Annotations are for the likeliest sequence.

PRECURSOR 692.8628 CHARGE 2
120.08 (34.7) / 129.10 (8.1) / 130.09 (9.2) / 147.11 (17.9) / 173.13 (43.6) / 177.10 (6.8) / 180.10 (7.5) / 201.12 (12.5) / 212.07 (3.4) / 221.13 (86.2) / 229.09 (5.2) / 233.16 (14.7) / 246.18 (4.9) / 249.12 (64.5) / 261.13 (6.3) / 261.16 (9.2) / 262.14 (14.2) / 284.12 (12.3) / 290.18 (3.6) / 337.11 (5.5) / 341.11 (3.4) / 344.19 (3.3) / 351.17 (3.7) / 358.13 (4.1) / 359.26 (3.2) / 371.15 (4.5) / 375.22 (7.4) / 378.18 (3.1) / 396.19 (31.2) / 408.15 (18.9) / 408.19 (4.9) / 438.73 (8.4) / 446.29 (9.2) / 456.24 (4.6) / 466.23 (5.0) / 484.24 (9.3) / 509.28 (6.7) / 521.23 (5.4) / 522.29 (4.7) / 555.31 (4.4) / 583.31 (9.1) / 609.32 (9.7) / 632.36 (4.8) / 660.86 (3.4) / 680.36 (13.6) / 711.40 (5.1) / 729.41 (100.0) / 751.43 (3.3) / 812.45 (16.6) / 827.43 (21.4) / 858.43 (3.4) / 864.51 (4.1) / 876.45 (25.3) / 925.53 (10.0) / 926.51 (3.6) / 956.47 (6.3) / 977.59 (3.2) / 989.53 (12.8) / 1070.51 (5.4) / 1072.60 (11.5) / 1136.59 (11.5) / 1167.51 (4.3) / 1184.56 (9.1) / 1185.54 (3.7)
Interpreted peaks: 120.08 = Imm-F, 129.10 = y1-H2O, 130.09 = y1-NH3, 147.11 = y1, 173.13 = int(SL-CO), 201.12 = int(SL), 221.13 = a2, 233.16 = int(FL-CO), 246.18 = y2, 249.12 = b2, 261.13 = int(LM[Oxidation]), 261.16 = int(FL), 284.12 = int(PGE), 359.26 = y3, 371.15 = int(PGES), 378.18 = b3-H2O, 396.19 = b3, 408.19 = int(FLM[Oxidation]), 438.73 = y8++, 446.29 = y4, 484.24 = int(PGESL), 632.36 = y6, 660.86 = p-CH4SO++, 711.40 = y7-H2O, 729.41 = y7, 812.45 = y8-CH4SO, 858.43 = y8-H2O, 876.45 = y8, 925.53 = y9-CH4SO, 989.53 = y9, 1072.60 = y10-CH4SO, 1136.59 = y10
Suggested sequence: TFFLM[Oxidation]PGESLVK
Estimated probability: 99%
PTMs: oxidation on M5 | Formula: C65H101N13O18S | Error: +0.2 ppm | Cleavages seen: 9 of 11 | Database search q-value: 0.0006 | Protein: Major vault protein beta (mvpB, P54659)

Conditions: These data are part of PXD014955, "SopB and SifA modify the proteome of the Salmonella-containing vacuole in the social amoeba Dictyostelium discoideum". The study's record names Dictyostelium discoideum and Salmonella enterica subsp. enterica serovar Typhimurium str. 14028S. Recorded for this sample: fraction: gel slice 1. enzyme=trypsin. Peptides were fragmented with HCD and the spectra were recorded on Q Exactive.